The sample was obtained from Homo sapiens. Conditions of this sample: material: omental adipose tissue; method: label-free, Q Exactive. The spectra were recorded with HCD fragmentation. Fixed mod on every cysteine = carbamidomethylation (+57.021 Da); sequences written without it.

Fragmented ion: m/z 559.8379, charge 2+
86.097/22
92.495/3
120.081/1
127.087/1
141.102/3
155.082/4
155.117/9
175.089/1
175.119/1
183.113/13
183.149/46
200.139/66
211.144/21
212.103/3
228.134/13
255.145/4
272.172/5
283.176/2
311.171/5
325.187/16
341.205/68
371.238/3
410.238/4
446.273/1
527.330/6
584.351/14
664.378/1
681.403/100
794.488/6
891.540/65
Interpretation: NLPLPGGVVPR
Match probability: 99%
Modifications: none; Molecular formula: C51H87N15O13; Calculated mass: 1117.6608 Da; Precursor error: +0.4 ppm; Share of listed intensity explained: 94%; Bonds covered: 8 of 10; From protein: Galectin-3 (LGALS3, P17931); Species: Homo sapiens
Ion assignments:
86.097/22 = imm(L/I)
92.495/3 = unassigned
120.081/1 = unassigned
127.087/1 = int(PG-CO)
141.102/3 = unassigned
155.082/4 = int(PG)
155.117/9 = unassigned
175.089/1 = unassigned
175.119/1 = y(1)
183.113/13 = unassigned
183.149/46 = int(LP-CO)
200.139/66 = a(2)
211.144/21 = int(LP)
212.103/3 = int(PGG)
228.134/13 = b(2)
255.145/4 = y(2)-NH3
272.172/5 = y(2)
283.176/2 = unassigned
311.171/5 = int(PGGV)
325.187/16 = b(3)
341.205/68 = y(7)^2+
371.238/3 = y(3)
410.238/4 = int(PGGVV)
446.273/1 = y(9)^2+
527.330/6 = y(5)
584.351/14 = y(6)
664.378/1 = y(7)-NH3
681.403/100 = y(7)
794.488/6 = y(8)
891.540/65 = y(9)